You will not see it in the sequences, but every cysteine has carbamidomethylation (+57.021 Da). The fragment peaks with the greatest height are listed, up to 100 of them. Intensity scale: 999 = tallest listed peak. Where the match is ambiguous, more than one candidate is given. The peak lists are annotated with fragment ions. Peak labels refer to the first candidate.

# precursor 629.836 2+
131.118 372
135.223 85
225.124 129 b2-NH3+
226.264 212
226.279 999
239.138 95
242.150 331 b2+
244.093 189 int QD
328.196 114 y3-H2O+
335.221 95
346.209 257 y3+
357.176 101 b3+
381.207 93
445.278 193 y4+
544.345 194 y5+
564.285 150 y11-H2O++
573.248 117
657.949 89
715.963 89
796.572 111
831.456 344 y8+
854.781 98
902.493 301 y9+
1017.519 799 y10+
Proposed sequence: IQDAGTEVVQAK (prob. 99%)
Mods: none
Formula: C53H91N15O20
Calculated monoisotopic mass: 1257.6565 Da
Matched intensity: 56%
Source protein: Malate dehydrogenase (CHLRE_10g423250v5, A8ICG9)
Position in protein: 230-241
Measured neutral mass: 1257.657 Da

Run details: Organisms in this study: Synechocystis sp. PCC 6803 and Chlamydomonas reinhardtii. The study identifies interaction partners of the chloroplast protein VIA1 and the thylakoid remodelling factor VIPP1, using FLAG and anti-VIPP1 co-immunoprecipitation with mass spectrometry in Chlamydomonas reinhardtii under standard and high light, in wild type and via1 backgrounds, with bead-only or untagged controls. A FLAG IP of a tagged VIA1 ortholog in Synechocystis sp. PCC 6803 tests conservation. Sample details: extract: co-immunoprecipitation eluate, in-gel trypsin digest. The digesting enzyme was trypsin. MS2 fragmentation method: HCD.